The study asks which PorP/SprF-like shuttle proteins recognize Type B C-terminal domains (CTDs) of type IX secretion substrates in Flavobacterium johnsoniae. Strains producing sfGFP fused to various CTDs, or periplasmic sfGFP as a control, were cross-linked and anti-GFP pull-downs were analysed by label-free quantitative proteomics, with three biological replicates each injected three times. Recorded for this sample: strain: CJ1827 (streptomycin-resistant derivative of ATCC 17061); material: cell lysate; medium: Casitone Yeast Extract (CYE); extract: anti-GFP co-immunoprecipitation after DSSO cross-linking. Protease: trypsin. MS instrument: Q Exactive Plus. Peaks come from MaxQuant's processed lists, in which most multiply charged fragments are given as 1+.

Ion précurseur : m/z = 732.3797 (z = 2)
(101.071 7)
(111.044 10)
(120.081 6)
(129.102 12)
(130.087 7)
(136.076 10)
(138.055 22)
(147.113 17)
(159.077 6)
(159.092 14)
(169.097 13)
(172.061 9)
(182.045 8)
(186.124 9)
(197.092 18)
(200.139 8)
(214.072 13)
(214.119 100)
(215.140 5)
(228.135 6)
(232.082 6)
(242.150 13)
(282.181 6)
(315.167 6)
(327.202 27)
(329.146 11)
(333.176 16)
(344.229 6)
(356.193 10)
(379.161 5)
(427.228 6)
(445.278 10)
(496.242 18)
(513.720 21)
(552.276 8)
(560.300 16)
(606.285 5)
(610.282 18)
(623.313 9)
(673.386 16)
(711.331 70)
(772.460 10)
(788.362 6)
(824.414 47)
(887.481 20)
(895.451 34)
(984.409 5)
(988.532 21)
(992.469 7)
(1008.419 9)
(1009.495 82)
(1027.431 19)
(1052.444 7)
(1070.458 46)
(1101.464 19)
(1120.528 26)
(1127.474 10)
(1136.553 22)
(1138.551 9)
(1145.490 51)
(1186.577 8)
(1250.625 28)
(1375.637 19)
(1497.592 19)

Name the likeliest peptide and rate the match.
VNLQNAITNYE[+57.0215]K - good, 90%

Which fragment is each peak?
imm. Q at 101.071, y1-H2O at 129.102, y1-NH3 at 130.087, imm. Y at 136.076, y1 at 147.113, a2 at 186.124, b2-NH3 at 197.092, int. NL-CO at 200.139, b2 at 214.119, int. IT at 215.140, int. NL at 228.135, int. LQ at 242.150, y2-H2O at 315.167, b3 at 327.202, y2 at 333.176, int. NLQ at 356.193, int. TNY at 379.161, int. LQNA at 427.228, y3 at 496.242, b5-NH3 at 552.276, y4 at 610.282, b6-NH3 at 623.313, y5 at 711.331, y6 at 824.414, y7 at 895.451, y8-NH3 at 992.469, y8 at 1009.495, y9-NH3 at 1120.528

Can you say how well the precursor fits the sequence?
The calculated m/z comes out at 732.3781, for an error of +2.2 ppm.

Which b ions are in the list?
b2 and b3.

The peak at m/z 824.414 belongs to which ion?
Peak m/z 824.414 -> y6: the last 6 residues (ITNYEK), charge 1+.